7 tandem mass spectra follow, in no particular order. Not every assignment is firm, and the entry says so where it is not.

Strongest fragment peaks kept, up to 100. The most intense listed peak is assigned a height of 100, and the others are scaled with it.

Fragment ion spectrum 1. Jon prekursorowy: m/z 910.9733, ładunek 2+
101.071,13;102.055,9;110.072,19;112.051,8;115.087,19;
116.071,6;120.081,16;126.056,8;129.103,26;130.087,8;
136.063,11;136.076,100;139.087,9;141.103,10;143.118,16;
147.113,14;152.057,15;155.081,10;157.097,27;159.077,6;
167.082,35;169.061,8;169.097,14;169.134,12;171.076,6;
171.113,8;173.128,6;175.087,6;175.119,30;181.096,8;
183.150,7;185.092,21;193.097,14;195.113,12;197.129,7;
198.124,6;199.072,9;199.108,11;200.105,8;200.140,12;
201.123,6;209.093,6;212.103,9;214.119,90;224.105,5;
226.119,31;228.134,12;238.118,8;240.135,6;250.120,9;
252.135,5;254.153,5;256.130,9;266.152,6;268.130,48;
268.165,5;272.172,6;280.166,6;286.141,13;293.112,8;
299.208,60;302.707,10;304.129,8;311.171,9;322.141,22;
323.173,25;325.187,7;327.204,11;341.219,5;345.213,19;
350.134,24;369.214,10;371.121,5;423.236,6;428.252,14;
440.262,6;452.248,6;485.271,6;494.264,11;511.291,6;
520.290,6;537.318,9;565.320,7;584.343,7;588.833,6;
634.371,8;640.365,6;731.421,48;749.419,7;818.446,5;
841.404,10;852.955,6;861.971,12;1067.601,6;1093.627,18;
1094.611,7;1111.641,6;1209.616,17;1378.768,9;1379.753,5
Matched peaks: 147.113 is y1, 345.213 is y3, 841.404 is y7, 1209.616 is y11, 157.097 is b2, 214.119 is b3, 327.204 is b4, 511.291 is b6, 130.087 is y1-NH3, 428.252 is y4-H3PO4, 1111.641 is y11-H3PO4, 139.087 is b2-H2O, 1378.768 is b15-H3PO4, 129.103 is a2, 299.208 is a4, 228.134 is int. GGL, 238.118 is int. PSA-H2O, 256.130 is int. PSA, 268.130 is int. PST-H2O, 268.165 is int. GLP, 286.141 is int. PST, 325.187 is int. GGLP, 369.214 is int. PSAI
Rank 1: VGGLPSTPSAITLTT[+79.9663]PTK, probable, 90%
Modified residues: phosphorylation on T15; Theoretical neutral mass: 1819.9332 Da; Cleavages seen: 8 of 17; Source protein: Zf-C3HC-domain-containing protein (NCU04075, Q7RZE5)

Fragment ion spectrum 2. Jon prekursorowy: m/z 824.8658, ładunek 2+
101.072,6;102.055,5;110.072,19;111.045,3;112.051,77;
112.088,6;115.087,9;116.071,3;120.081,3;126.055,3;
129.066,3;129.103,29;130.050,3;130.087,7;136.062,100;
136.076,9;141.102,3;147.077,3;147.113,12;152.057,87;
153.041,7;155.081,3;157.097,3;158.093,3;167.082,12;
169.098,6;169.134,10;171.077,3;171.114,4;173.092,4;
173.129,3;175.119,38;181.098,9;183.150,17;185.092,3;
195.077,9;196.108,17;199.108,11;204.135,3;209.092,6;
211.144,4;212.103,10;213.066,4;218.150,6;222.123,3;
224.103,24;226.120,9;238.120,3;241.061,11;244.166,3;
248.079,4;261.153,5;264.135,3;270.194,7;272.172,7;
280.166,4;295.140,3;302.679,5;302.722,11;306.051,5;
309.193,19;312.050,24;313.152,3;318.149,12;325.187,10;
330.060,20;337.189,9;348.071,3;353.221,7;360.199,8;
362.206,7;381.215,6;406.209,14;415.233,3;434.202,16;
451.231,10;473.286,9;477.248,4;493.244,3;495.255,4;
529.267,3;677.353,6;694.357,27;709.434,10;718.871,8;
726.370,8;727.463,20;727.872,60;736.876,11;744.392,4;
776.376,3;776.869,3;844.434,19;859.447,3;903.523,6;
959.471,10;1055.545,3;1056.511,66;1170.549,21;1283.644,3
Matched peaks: 175.119 is y1, 360.199 is y3, 473.286 is y4, 844.434 is y7, 959.471 is y8, 1056.511 is y9, 1170.549 is y10, 1283.644 is y11, 158.093 is y1-NH3, 171.077 is b2-H3PO4, 381.215 is b4-H3PO4, 495.255 is b5-H3PO4, 241.061 is a2, 101.072 is imm(Q), 102.055 is imm(E), 112.088 is imm(R-NH3)
Rank 1: TS[+79.9663]PINPDNQELGQR, likely, 75%; or T[+79.9663]SPINPDNQELGQR, unlikely, 10%
The site of the modification is ambiguous.
Source protein: DNA-directed RNA polymerase subunit beta (NCU05120, Q7RYF4)

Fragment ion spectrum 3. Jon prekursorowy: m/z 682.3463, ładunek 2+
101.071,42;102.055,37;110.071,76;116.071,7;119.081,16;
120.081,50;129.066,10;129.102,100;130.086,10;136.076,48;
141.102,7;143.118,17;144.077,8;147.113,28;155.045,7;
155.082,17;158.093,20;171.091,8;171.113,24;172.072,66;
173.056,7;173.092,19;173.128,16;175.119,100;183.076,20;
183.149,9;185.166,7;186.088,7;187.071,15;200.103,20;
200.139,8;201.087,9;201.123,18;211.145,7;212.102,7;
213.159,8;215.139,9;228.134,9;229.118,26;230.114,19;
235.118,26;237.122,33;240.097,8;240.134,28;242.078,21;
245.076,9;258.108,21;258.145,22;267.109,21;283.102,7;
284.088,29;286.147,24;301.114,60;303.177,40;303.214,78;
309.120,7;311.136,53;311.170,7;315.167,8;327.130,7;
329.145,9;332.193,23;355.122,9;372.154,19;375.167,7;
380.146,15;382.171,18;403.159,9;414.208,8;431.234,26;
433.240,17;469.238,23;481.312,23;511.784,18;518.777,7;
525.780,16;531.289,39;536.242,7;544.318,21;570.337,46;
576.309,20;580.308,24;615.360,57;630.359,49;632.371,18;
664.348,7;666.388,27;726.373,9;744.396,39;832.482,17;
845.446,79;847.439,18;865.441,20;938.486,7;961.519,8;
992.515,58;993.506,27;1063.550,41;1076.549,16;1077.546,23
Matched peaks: 147.113 is y1, 332.193 is y3, 433.240 is y4, 580.308 is y5, 865.441 is y8, 201.087 is b2, 329.145 is b3, 129.102 is y1-H2O, 130.086 is y1-NH3, 258.145 is y2-NH3, 315.167 is y3-NH3, 183.076 is b2-H2O, 311.136 is b3-H2O, 382.171 is b4-H2O, 102.055 is a1, 173.092 is a2, 101.071 is imm(Q), 120.081 is imm(F)
Rank 1: EAQAVEGVFTGQK, confident, 99%
Modified residues: none; Theoretical neutral mass: 1362.6779 Da; Cleavages seen: 7 of 12; Source protein: 5-aminolevulinate synthase, mitochondrial (alv-1, Q7RVY5)

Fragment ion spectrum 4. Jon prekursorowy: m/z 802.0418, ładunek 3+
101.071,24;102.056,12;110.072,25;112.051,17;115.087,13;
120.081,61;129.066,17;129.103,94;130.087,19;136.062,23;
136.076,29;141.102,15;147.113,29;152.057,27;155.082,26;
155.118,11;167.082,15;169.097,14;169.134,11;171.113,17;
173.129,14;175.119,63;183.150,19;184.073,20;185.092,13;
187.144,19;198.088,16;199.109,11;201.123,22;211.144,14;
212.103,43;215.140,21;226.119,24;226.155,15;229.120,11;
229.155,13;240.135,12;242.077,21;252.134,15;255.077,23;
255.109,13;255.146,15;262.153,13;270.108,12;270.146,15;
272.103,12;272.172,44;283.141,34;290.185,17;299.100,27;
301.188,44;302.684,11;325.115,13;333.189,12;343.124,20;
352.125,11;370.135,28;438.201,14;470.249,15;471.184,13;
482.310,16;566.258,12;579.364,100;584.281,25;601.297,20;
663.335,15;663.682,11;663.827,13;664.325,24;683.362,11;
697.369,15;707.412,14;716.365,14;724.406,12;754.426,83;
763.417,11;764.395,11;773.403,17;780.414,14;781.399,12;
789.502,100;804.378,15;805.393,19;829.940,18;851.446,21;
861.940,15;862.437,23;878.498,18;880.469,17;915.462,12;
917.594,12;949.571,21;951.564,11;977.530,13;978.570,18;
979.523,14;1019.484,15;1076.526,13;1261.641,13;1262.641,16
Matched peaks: 175.119 is y1, 272.172 is y2, 482.310 is y4, 579.364 is y5, 290.185 is y5++, 789.502 is y7, 917.594 is y8, 683.362 is y12++, 805.393 is y14++, 861.940 is y15++, 129.066 is b2, 255.146 is y2-NH3, 773.403 is y14-CH4SO++, 829.940 is y15-CH4SO++, 198.088 is b3-H3PO4, 255.109 is b4-H3PO4, 370.135 is b5-H3PO4, 471.184 is b6-H3PO4, 101.071 is a2, 102.056 is imm(E), 862.437 is y15++ isotope
Rank 1: AGS[+79.9663]GDTLLEDAM[+15.9949]DDKPLPPIPR, probable, 85%; or AGSGDT[+79.9663]LLEDAM[+15.9949]DDKPLPPIPR, unlikely, 15%
The site of the modification is ambiguous.
Modified residues: phosphorylation on S3 and oxidation on M12; Theoretical neutral mass: 2403.1029 Da; Cleavages seen: 10 of 21; Source protein: NACHT domain-containing protein (NCU08565, Q7SB29)

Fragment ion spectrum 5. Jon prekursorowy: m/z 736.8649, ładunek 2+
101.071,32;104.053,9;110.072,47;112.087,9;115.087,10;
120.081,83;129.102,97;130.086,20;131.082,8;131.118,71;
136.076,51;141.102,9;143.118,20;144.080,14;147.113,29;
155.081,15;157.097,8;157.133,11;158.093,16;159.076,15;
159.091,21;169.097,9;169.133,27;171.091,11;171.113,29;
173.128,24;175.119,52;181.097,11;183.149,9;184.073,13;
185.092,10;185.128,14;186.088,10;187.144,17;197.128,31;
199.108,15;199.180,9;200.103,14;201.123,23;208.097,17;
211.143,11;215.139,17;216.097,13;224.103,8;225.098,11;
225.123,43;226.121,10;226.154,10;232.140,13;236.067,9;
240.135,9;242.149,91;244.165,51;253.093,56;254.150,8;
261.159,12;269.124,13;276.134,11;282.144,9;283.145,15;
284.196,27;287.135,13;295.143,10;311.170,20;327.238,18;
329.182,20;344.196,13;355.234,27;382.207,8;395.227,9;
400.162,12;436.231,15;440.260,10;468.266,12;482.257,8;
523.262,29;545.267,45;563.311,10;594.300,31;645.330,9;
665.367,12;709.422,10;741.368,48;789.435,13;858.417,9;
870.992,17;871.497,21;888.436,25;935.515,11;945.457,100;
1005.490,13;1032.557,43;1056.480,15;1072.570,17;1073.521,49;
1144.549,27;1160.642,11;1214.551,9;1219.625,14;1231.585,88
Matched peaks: 175.119 is y1, 436.231 is y4, 523.262 is y5, 594.300 is y6, 741.368 is y7, 888.436 is y8, 945.457 is y9, 1073.521 is y10, 1144.549 is y11, 1231.585 is y12, 242.149 is b2, 329.182 is b3, 158.093 is y1-NH3, 1056.480 is y10-NH3, 1214.551 is y12-NH3, 225.123 is b2-NH3, 311.170 is b3-H2O, 382.207 is b4-H2O, 216.097 is int. ASG, 269.124 is int. QSA-H2O, 287.135 is int. QSA, 101.071 is imm(Q), 112.087 is imm(R-NH3), 120.081 is imm(F)
Rank 1: LQSAQGFFASGGFR, confident, 99%
Modified residues: none; Theoretical neutral mass: 1471.7208 Da; Cleavages seen: 10 of 13; Source protein: Mitochondrial carrier (NCU01568, Q1K4X1)

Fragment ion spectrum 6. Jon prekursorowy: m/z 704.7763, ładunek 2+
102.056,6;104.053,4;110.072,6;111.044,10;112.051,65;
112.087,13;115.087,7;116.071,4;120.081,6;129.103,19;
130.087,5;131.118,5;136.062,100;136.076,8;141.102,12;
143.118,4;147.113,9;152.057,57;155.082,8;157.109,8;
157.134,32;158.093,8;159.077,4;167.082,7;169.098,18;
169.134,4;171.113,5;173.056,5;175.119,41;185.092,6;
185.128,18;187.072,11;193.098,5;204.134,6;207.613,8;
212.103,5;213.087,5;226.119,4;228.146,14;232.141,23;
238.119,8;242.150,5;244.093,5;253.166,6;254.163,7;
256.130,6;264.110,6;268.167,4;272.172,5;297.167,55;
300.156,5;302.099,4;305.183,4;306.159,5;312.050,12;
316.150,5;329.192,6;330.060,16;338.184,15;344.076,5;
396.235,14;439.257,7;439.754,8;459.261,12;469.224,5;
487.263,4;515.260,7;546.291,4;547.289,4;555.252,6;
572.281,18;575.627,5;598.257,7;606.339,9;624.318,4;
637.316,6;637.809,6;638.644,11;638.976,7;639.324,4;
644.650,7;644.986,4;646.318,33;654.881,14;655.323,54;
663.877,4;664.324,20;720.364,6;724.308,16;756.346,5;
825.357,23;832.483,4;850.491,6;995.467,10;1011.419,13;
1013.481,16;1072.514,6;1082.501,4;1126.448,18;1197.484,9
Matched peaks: 175.119 is y1, 306.159 is y2, 469.224 is y3, 598.257 is y4, 185.128 is b2, 300.156 is b3, 157.109 is y1-H2O, 158.093 is y1-NH3, 724.308 is y6-H3PO4, 825.357 is y7-H3PO4, 1011.419 is y9-H3PO4, 1126.448 is y10-H3PO4, 1197.484 is y11-H3PO4, 157.134 is a2, 102.056 is imm(E), 104.053 is imm(M), 112.087 is imm(R-NH3), 136.076 is imm(Y)
Rank 1: IADGETGS[+79.9663]EYMR, probable, 85%; or IADGET[+79.9663]GSEYMR, unlikely, 15%
The site of the modification is ambiguous.
Modified residues: phosphorylation on S8; Theoretical neutral mass: 1407.5378 Da; Cleavages seen: 6 of 11; Source protein: Autophagy-related protein 11 (apg-8, Q7S055)

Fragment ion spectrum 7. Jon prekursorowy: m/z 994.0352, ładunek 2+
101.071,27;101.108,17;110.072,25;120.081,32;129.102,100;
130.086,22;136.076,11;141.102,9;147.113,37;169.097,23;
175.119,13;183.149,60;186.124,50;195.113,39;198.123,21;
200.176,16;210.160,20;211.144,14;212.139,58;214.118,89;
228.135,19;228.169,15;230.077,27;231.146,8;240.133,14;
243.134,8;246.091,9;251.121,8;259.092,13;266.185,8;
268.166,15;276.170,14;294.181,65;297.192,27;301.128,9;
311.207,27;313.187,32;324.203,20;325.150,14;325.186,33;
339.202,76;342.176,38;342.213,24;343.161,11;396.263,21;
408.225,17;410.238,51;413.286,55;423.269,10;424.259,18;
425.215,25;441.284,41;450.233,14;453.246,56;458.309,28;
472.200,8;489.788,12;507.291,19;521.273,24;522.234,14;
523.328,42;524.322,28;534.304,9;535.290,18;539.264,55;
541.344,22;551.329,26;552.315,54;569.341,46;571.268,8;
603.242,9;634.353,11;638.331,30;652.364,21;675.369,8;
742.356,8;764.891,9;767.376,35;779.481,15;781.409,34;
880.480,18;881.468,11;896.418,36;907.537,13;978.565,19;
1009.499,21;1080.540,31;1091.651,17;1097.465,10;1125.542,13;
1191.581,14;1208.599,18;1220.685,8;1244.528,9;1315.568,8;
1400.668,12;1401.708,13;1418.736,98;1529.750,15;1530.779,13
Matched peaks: 147.113 is y1, 294.181 is y2, 425.215 is y3, 539.264 is y4, 638.331 is y5, 767.376 is y6, 896.418 is y7, 1009.499 is y8, 1080.540 is y9, 1208.599 is y10, 1418.736 is y12, 228.169 is b2, 342.213 is b3, 441.284 is b4, 569.341 is b5, 779.481 is b7, 907.537 is b8, 978.565 is b9, 489.788 is b9++, 1091.651 is b10, 1220.685 is b11, 675.369 is b12++, 129.102 is y1-H2O, 130.086 is y1-NH3, 276.170 is y2-H2O, 522.234 is y4-NH3, 1191.581 is y10-NH3, 1401.708 is y12-NH3, 1529.750 is y13-NH3, 764.891 is y13-H2O++, 210.160 is b2-H2O, 211.144 is b2-NH3, 324.203 is b3-H2O, 325.186 is b3-NH3, 423.269 is b4-H2O, 424.259 is b4-NH3, 551.329 is b5-H2O, 552.315 is b5-NH3, 101.108 is a1, 200.176 is a2, 413.286 is a4, 541.344 is a5, 186.124 is int. VN-CO, 214.118 is int. VN, 228.135 is int. VQ, 243.134 is int. IE, 246.091 is int. NM, 259.092 is int. EE, 313.187 is int. VNV, 325.150 is int. EVN-H2O, 339.202 is int. QPI, 342.176 is int. NVQ, 343.161 is int. EVN, 410.238 is int. PIQA, 472.200 is int. EEVN, 652.364 is int. PIQAIE, 101.071 is imm(Q), 120.081 is imm(F)
Rank 1: KVNVQPIQAIEEVNMFK, confident, 99%
Modified residues: none; Theoretical neutral mass: 1986.0608 Da; Cleavages seen: 14 of 16; Source protein: Nascent polypeptide-associated complex subunit beta (npc-2, Q7SDU4)

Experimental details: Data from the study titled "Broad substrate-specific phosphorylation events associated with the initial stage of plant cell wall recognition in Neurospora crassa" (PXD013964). The biological material was derived from Neurospora crassa. Proteolytic enzyme: trypsin. Mass spectrometer: Q Exactive.